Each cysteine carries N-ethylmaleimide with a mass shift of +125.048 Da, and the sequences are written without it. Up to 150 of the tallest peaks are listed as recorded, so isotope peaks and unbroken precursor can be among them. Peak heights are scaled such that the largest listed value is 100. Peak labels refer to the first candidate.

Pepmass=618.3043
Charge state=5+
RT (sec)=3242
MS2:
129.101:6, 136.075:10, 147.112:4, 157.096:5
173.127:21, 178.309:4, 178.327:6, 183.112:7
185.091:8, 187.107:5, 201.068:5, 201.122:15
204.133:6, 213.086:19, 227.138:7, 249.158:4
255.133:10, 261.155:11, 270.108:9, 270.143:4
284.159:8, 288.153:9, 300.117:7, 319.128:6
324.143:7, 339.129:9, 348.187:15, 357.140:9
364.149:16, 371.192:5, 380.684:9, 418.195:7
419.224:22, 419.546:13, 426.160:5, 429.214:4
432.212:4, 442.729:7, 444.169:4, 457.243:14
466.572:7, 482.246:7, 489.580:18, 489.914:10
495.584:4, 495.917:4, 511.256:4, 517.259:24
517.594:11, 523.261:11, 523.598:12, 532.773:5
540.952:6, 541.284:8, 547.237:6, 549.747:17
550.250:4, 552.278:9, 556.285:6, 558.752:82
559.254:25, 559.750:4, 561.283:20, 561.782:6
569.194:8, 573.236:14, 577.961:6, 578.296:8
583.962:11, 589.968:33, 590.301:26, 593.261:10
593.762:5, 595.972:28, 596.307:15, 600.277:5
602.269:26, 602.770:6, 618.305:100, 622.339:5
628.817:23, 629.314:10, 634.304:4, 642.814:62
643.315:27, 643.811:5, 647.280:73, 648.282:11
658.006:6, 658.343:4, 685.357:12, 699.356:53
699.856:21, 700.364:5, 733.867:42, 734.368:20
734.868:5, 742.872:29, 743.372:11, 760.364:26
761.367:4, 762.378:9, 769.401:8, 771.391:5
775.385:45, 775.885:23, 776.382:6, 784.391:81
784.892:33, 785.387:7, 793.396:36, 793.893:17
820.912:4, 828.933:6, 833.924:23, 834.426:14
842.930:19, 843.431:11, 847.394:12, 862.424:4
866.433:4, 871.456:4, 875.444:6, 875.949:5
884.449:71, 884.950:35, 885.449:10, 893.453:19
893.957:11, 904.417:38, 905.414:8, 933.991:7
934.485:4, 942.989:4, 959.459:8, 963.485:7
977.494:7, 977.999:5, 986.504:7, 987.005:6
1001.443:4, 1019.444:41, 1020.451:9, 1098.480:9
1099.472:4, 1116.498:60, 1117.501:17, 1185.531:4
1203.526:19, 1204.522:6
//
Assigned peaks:
147.112: y1 +K
204.133: y2 +G
261.155: y3 +G
348.187: y4 +S
419.224: y5 +A
647.280: y6 +C
324.143: y6^2
760.364: y7 +L
380.684: y7^2
847.394: y8 +S
904.417: y9 +G
1019.444: y10 +D
1116.498: y11 +P
558.752: y11^2
1203.526: y12 +S
602.269: y12^2
622.339: b5
963.485: b8 +FGH
482.246: b8^2
532.773: b9^2 +T
561.283: b10^2 +G
642.814: b11^2 +Y
699.356: b12^2 +I
466.572: b12^3
742.872: b13^2 +S
495.584: b13^3
793.396: b14^2 +T
842.930: b15^2 +V
893.453: b16^2 +T
595.972: b16^3
942.989: b17^2 +V
986.504: b18^2 +S
658.006: b18^3
129.101: y1-H2O
187.107: y2-NH3
1001.443: y10-H2O
1098.480: y11-H2O
549.747: y11-H2O^2
593.261: y12-H2O^2
552.278: b10-H2O^2
634.304: b11-NH3^2
733.867: b13-H2O^2
784.391: b14-H2O^2
833.924: b15-H2O^2
884.449: b16-H2O^2
933.991: b17-H2O^2
977.494: b18-H2O^2
618.305: precursor^5
157.096: internal SP-CO
173.127: internal IS-CO
183.112: internal IS-H2O
185.091: internal SP
201.122: internal IS
213.086: internal PD
270.108: internal PDG
270.143: internal STV-H2O
284.159: internal VSP
288.153: internal STV
300.117: internal SPD
357.140: internal SPDG
136.075: immonium Y
495.917: b13^3 13C
550.250: y11-H2O^2 13C
559.254: y11^2 13C
561.782: b10^2 13C
593.762: y12-H2O^2 13C
596.307: b16^3 13C
602.770: y12^2 13C
643.315: b11^2 13C
643.811: b11^2 13C2
648.282: y6 13C
658.343: b18^3 13C
699.856: b12^2 13C
700.364: b12^2 13C2
734.368: b13-H2O^2 13C
734.868: b13-H2O^2 13C2
743.372: b13^2 13C
761.367: y7 13C
784.892: b14-H2O^2 13C
785.387: b14-H2O^2 13C2
793.893: b14^2 13C
834.426: b15-H2O^2 13C
843.431: b15^2 13C
884.950: b16-H2O^2 13C
885.449: b16-H2O^2 13C2
893.957: b16^2 13C
905.414: y9 13C
934.485: b17-H2O^2 13C
977.999: b18-H2O^2 13C
987.005: b18^2 13C
1020.451: y10 13C
1117.501: y11 13C
1204.522: y12 13C
Candidates:
- LRTNHFGHTGYISTVTVSPDGSLCASGGK [0.99]
Modifications: only the fixed ones
Molecular formula: C133H207N39O44S
Calculated mass: 3086.4880 Da
Precursor error: -0.9 ppm
Share of listed intensity explained: 75%
Bonds covered: 22 of 28
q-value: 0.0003
Observed mass: 3086.485 Da
Order taken from the database: L1-H5, F6-H8

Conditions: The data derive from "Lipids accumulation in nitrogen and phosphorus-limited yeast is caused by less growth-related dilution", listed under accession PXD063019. Species listed for the study: Yarrowia lipolytica and Rhodotorula toruloides. Conditions of this sample: strain: IFO0880; material: cells; method: label-free data-dependent acquisition, Orbitrap Fusion Lumos. The proteins underwent trypsin digestion. These are HCD spectra.